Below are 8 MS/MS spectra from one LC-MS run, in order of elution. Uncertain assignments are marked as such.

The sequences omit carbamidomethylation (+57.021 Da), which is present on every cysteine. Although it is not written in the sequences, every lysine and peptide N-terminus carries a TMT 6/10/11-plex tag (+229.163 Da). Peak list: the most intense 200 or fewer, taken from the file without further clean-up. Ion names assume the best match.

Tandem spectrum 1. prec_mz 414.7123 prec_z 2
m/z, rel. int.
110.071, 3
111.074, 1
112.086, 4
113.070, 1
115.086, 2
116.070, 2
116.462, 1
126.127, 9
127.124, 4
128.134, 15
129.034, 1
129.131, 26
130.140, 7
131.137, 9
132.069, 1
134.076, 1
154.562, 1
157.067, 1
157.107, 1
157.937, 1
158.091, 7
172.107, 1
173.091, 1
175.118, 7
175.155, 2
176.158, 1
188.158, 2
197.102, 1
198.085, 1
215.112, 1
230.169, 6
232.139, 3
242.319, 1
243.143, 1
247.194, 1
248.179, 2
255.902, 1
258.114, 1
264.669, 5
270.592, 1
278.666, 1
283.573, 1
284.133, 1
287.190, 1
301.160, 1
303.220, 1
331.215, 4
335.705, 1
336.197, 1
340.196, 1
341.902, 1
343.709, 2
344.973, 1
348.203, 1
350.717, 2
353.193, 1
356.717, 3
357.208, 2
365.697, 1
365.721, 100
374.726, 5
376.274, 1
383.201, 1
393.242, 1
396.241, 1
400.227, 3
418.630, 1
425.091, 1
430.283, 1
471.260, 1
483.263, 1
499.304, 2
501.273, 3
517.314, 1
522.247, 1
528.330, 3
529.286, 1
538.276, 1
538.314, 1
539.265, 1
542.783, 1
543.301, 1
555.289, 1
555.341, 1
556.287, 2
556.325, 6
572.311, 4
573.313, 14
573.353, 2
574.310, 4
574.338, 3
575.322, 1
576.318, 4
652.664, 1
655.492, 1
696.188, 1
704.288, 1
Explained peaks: -
Top hit: not identified

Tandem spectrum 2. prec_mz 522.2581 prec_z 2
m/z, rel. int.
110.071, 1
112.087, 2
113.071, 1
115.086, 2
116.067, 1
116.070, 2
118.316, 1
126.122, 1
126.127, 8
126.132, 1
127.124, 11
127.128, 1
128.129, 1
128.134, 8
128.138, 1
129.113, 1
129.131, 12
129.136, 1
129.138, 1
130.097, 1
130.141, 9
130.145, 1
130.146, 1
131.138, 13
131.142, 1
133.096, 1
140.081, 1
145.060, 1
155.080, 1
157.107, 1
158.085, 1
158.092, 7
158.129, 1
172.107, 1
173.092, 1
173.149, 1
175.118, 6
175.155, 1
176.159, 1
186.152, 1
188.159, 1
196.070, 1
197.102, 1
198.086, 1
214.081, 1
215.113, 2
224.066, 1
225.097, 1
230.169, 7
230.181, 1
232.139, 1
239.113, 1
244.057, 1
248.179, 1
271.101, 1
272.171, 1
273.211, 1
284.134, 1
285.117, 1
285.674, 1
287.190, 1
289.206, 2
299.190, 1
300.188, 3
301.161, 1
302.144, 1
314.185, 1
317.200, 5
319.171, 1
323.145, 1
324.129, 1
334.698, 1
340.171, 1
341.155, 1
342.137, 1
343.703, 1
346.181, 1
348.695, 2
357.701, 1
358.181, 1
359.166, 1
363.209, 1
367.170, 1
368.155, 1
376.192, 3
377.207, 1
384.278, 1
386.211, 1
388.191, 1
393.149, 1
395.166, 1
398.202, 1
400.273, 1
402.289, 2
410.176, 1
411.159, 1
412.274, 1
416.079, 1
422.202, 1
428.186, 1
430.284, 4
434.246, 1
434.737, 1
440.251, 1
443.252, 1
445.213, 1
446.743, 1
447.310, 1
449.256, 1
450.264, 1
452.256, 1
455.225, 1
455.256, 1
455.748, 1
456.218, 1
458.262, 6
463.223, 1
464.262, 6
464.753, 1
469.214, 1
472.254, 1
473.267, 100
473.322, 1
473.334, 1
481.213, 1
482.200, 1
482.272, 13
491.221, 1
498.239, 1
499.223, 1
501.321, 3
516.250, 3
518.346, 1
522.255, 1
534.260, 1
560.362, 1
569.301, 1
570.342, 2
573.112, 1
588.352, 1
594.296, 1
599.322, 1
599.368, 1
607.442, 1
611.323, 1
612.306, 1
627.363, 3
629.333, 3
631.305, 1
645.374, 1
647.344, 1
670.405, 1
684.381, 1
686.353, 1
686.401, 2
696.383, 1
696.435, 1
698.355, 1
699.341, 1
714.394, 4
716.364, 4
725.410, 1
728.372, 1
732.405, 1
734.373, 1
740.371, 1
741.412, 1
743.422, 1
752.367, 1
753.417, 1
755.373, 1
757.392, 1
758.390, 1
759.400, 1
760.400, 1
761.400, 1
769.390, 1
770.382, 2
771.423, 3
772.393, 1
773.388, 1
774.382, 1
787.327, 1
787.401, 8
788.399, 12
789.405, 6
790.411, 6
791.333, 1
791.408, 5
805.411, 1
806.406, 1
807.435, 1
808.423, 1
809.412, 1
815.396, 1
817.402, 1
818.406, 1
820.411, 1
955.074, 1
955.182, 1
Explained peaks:
  175.118 y1
  232.139 y2
  319.171 y3
  376.192 y4
  317.200 b1
  430.284 b2
  501.321 b3
  157.107 y1-H2O
  158.092 y1-NH3
  215.113 y2-NH3
  301.161 y3-H2O
  302.144 y3-NH3
  358.181 y4-H2O
  359.166 y4-NH3
  445.213 y5-H3PO4
  516.250 y6-H3PO4
  629.333 y7-H3PO4
  412.274 b2-H2O
  570.342 b4-H3PO4
  627.363 b5-H3PO4
  714.394 b6-H3PO4
  771.423 b7-H3PO4
  289.206 a1
  402.289 a2
  473.322 a3
  473.267 precursor-H3PO4^2
  522.255 precursor^2
  145.060 GS internal
  112.087 Imm-R-NH3
  129.113 Imm-R
  230.169 tag ion
  126.122 tag reporter
  126.127 tag reporter
  126.132 tag reporter
  127.124 tag reporter
  127.128 tag reporter
  128.129 tag reporter
  128.134 tag reporter
  128.138 tag reporter
  129.131 tag reporter
  129.136 tag reporter
  129.138 tag reporter
  130.141 tag reporter
  130.145 tag reporter
  130.146 tag reporter
  131.138 tag reporter
  131.142 tag reporter
Top hit: SLAS(+79.97)GSGR
Posterior probability: 0.70
Close rivals: anything else 0.30

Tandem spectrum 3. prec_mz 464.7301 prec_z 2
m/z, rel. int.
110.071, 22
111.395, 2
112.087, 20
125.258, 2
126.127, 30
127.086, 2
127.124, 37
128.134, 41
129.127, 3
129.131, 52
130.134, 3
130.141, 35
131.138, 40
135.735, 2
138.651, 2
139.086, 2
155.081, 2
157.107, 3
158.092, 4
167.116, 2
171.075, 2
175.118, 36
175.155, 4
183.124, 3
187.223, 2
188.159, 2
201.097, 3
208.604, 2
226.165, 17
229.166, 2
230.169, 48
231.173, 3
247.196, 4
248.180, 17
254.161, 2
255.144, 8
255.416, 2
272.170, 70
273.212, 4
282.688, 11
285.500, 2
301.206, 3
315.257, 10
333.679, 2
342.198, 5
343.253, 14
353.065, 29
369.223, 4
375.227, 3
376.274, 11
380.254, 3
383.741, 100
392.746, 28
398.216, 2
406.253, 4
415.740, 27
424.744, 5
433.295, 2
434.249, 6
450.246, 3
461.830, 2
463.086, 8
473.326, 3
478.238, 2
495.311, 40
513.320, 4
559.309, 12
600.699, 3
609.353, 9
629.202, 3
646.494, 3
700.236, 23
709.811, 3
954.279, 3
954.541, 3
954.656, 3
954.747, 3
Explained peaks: -
Top hit: no confident match

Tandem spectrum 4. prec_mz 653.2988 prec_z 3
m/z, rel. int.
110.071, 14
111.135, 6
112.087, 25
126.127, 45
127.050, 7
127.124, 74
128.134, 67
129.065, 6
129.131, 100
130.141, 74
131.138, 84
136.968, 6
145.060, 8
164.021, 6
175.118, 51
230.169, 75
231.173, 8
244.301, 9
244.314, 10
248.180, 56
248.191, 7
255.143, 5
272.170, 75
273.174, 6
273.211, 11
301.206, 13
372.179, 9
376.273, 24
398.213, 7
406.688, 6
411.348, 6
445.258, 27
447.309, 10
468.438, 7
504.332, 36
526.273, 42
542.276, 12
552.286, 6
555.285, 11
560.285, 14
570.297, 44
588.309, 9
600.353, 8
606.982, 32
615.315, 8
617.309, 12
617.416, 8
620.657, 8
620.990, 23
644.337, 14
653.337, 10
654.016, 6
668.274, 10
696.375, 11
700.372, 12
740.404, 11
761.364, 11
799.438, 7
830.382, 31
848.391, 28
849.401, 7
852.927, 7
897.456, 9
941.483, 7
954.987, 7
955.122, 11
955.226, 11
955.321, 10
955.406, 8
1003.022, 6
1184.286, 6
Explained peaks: -
Top hit: unassigned

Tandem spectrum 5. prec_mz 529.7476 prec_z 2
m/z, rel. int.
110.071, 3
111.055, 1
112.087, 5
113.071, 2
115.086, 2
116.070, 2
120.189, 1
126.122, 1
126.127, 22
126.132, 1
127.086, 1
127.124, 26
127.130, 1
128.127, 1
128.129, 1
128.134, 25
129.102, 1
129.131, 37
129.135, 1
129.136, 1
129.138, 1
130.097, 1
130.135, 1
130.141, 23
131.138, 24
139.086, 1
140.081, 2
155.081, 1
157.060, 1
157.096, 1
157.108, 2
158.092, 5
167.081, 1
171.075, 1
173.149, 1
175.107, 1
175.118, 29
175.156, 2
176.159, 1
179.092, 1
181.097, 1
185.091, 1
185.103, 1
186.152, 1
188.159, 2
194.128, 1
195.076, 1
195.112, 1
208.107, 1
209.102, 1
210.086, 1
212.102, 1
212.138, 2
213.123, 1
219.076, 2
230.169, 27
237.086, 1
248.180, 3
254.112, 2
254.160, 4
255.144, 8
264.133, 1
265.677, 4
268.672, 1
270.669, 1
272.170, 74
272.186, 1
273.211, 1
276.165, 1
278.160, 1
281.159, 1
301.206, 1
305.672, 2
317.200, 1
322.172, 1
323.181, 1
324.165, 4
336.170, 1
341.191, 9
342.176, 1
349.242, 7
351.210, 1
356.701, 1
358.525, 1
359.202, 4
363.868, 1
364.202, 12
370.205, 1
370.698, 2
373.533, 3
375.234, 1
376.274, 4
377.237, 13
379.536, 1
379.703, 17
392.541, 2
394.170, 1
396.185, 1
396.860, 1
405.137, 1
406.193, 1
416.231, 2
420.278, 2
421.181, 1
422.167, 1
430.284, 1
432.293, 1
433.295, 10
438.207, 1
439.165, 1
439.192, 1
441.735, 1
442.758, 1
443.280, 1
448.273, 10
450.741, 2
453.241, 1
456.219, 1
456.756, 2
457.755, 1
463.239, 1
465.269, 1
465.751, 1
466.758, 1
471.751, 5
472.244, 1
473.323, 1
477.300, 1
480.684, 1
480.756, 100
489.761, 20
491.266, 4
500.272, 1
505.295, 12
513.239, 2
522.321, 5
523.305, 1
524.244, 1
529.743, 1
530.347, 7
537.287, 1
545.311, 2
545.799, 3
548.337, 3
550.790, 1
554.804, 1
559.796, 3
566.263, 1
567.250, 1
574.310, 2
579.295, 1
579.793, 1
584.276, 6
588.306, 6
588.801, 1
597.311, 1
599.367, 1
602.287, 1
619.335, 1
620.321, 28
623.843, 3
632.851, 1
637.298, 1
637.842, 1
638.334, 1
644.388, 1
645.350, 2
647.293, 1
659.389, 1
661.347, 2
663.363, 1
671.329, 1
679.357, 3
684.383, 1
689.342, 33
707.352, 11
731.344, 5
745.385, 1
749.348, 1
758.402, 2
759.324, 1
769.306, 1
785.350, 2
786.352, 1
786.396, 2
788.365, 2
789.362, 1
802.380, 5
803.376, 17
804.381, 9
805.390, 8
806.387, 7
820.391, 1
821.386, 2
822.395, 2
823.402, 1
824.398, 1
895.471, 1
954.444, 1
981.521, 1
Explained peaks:
  175.118 y1
  272.170 y2
  439.165 y3
  377.237 b1
  448.273 b2
  505.295 b3
  620.321 b4
  157.108 y1-H2O
  158.092 y1-NH3
  254.160 y2-H2O
  255.144 y2-NH3
  341.191 y3-H3PO4
  456.219 y4-H3PO4
  513.239 y5-H3PO4
  584.276 y6-H3PO4
  689.342 b5-H3PO4
  769.306 b5-H2O
  786.396 b6-H3PO4
  349.242 a1
  420.278 a2
  477.300 a3
  480.756 precursor-H3PO4^2
  529.743 precursor^2
  112.087 Imm-R-NH3
  230.169 tag ion
  126.122 tag reporter
  126.127 tag reporter
  126.132 tag reporter
  127.124 tag reporter
  127.130 tag reporter
  128.127 tag reporter
  128.129 tag reporter
  128.134 tag reporter
  129.131 tag reporter
  129.135 tag reporter
  129.136 tag reporter
  129.138 tag reporter
  130.135 tag reporter
  130.141 tag reporter
  131.138 tag reporter
Top hit: FAGDS(+79.97)PR
Posterior probability: 0.85
Close rivals: anything else 0.15
Mods: phosphorylation on S5
Intensity explained: 65%
Order not shown by the fragments: none

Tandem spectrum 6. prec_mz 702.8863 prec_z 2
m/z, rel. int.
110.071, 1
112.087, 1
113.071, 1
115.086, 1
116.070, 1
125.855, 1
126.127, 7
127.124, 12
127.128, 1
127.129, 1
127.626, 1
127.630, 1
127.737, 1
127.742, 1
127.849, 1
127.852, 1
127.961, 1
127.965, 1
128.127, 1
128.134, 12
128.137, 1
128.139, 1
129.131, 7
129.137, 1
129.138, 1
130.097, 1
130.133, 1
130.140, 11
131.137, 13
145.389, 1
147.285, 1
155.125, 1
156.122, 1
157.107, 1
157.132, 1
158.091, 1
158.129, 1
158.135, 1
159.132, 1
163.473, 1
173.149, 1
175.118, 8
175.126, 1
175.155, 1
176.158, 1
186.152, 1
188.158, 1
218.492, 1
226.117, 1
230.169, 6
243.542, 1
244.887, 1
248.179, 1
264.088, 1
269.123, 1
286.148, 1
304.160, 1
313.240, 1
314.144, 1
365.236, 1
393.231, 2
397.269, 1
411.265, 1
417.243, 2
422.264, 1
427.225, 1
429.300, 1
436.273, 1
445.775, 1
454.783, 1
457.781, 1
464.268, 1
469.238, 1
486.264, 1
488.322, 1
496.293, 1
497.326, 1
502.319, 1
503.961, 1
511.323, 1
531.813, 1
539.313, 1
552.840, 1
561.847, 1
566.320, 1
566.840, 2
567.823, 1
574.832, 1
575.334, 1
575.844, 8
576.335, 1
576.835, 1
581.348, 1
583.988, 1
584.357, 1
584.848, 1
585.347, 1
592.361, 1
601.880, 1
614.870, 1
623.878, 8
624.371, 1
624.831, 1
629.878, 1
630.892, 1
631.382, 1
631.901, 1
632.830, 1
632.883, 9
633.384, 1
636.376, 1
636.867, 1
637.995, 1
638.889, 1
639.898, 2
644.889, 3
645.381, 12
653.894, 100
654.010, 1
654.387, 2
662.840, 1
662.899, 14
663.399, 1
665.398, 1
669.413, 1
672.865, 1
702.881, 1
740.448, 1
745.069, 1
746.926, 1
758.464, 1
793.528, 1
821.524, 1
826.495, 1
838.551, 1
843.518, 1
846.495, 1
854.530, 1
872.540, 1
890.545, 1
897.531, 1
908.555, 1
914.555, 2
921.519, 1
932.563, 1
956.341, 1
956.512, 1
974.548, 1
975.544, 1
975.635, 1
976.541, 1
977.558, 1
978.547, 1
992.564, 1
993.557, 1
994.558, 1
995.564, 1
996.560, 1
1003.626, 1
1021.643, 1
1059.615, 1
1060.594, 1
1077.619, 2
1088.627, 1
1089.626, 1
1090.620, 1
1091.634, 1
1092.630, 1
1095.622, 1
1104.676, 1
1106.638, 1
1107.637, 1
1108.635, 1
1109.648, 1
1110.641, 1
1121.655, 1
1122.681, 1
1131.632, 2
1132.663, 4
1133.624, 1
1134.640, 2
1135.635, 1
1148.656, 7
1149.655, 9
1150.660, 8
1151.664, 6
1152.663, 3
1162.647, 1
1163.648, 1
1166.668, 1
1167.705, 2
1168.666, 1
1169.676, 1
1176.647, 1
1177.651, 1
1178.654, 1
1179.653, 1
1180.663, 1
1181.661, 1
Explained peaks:
  175.118 y1
  304.160 y2
  417.243 y3
  393.231 b1
  464.268 b2
  821.524 b3
  157.107 y1-H2O
  158.091 y1-NH3
  286.148 y2-H2O
  486.264 y4-H3PO4
  843.518 y5-H3PO4
  422.264 y5-H3PO4^2
  914.555 y6-H3PO4
  457.781 y6-H3PO4^2
  890.545 b4-H3PO4
  445.775 b4-H3PO4^2
  1003.626 b5-H3PO4
  502.319 b5-H3PO4^2
  1132.663 b6-H3PO4
  566.840 b6-H3PO4^2
  365.236 a1
  436.273 a2
  793.528 a3
  653.894 precursor-H3PO4^2
  702.881 precursor^2
  429.300 AK internal
  112.087 Imm-R-NH3
  230.169 tag ion
  126.127 tag reporter
  127.124 tag reporter
  127.128 tag reporter
  127.129 tag reporter
  128.127 tag reporter
  128.134 tag reporter
  128.137 tag reporter
  128.139 tag reporter
  129.131 tag reporter
  129.137 tag reporter
  129.138 tag reporter
  130.133 tag reporter
  130.140 tag reporter
  131.137 tag reporter
Top hit: YAKS(+79.97)LER
Posterior probability: 0.70
Close rivals: anything else 0.30

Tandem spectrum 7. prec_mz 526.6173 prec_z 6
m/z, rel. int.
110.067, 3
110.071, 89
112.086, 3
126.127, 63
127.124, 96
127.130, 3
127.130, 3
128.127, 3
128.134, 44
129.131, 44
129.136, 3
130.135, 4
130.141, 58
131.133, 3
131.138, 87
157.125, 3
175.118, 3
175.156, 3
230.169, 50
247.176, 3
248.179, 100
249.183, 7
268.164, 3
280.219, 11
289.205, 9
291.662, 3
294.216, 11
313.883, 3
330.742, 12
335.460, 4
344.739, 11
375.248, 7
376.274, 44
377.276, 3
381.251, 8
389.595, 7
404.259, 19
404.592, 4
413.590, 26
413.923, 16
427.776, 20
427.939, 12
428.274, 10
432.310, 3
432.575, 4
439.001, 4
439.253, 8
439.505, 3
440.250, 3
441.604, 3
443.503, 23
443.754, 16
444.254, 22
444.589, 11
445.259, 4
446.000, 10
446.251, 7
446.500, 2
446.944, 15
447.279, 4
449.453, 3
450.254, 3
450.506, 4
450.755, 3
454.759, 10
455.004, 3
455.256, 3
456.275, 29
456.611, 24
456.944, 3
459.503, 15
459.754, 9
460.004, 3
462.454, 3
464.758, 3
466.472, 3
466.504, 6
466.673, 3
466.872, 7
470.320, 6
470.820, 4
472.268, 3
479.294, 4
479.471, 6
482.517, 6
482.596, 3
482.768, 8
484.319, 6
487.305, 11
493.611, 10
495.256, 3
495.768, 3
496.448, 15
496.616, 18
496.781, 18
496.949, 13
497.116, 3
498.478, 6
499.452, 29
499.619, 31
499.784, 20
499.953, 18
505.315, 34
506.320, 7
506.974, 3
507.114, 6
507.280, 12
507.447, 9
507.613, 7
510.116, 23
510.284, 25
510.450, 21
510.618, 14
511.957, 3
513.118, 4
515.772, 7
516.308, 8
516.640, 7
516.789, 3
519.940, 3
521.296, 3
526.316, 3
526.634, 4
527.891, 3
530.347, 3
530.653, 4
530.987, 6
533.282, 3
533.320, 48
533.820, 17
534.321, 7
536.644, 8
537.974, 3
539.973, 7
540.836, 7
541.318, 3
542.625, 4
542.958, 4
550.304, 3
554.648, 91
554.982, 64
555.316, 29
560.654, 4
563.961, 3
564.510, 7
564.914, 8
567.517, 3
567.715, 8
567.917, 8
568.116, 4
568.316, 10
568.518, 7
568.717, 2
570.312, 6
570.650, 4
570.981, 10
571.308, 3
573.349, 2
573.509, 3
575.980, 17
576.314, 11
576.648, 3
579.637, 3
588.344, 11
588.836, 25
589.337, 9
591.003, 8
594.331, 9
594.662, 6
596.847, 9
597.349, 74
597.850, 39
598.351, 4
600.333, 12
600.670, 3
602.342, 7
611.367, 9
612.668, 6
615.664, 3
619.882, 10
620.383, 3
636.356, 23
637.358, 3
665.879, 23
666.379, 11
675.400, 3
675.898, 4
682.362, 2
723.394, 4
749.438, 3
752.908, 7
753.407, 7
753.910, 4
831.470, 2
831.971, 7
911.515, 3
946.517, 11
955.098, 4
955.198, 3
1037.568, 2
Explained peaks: -
Top hit: not identified

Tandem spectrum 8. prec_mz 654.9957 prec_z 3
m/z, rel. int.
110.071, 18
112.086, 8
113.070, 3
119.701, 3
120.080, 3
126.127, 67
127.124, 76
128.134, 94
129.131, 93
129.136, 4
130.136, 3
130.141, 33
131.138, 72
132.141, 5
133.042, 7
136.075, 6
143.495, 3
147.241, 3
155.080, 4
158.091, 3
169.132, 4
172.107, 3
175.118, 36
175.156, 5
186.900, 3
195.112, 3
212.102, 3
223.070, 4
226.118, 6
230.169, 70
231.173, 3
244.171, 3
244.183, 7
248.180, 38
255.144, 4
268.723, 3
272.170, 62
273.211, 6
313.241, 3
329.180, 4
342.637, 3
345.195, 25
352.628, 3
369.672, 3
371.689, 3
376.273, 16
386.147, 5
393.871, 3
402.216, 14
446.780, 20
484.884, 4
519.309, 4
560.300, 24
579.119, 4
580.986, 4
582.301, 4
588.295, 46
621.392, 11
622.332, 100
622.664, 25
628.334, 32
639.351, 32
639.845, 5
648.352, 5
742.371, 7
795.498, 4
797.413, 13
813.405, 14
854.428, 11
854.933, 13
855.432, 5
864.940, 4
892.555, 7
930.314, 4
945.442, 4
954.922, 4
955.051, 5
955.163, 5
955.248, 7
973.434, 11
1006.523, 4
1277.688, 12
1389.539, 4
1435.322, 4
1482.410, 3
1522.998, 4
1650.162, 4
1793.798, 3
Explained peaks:
  175.118 y1
  272.170 y2
  345.195 b1
  402.216 b2
  588.295 b3
  742.371 b5
  813.405 b6
  973.434 b7
  158.091 y1-NH3
  255.144 y2-NH3
  795.498 y5-H3PO4
  892.555 y6-H3PO4
  446.780 y6-H3PO4^2
  1277.688 y10-H3PO4
  639.351 y10-H3PO4^2
  797.413 b11-H3PO4^2
  560.300 a3
  945.442 a7
  622.332 precursor-H3PO4^3
  155.080 PG internal
  195.112 PP internal
  226.118 PGA internal
  386.147 PGAC internal
  112.086 Imm-R-NH3
  133.042 Imm-C(cam)
  230.169 tag ion
  126.127 tag reporter
  127.124 tag reporter
  128.134 tag reporter
  129.131 tag reporter
  129.136 tag reporter
  130.136 tag reporter
  130.141 tag reporter
  131.138 tag reporter
  132.141 tag reporter 13C
  231.173 tag ion 13C
  622.664 precursor-H3PO4^3 13C
Top hit: DGWPGACPPKS(+79.97)PR
Posterior probability: 0.98
Close rivals: none
Mods: phosphorylation on S11
Intensity explained: 76%
Order not shown by the fragments: P4-G5, P8-S11

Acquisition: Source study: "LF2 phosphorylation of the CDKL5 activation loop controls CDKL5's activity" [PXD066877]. Sample species: Chlamydomonas reinhardtii. Sample conditions: method: TMT 6-plex, Q Exactive Plus. Peptides were produced with trypsin as the protease. Tandem mass spectra were obtained by HCD.